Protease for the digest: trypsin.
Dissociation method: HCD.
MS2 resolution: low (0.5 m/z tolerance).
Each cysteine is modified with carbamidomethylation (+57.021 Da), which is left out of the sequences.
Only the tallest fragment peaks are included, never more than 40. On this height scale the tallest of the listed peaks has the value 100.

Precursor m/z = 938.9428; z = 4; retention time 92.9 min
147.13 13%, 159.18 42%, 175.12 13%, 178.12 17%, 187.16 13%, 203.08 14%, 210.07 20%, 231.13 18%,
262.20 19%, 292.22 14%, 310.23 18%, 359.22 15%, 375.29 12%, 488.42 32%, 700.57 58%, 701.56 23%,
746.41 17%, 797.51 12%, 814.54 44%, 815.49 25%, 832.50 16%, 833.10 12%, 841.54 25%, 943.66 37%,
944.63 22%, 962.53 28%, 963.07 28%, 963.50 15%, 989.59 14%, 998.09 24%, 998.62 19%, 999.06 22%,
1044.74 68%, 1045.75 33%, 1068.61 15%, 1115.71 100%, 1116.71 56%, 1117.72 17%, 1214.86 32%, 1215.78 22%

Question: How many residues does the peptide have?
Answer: The peptide has 32 residues.

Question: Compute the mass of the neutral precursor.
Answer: 3751.742 Da = 4 × (m/z − 1.00728).

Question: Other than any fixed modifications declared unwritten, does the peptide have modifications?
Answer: None.

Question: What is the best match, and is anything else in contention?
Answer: ATGHSYEKYNNWETIEAWTEQVATENPDLISR - almost certain, 99%

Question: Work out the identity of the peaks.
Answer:
W immonium: 159.18
y1: 175.12
y2: 262.20
y3: 375.29
y4: 488.42
y6: 700.57
y6 isotope: 701.56
b7: 746.41
y7-NH3: 797.51
y7: 814.54
y7 isotope: 815.49
b14 2+: 841.54
y8: 943.66
y8 isotope: 944.63
b16 2+: 962.53
b17 2+: 998.09
y9: 1044.74
y9 isotope: 1045.75
y10: 1115.71
y10 isotope: 1116.71
y11: 1214.86
y11 isotope: 1215.78

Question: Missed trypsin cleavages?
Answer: 1, on the C-terminal side of K8.

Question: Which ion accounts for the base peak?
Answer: The peak at m/z 1115.71 is the ion y10, which here means the last 10 residues (ATENPDLISR), charge 1+.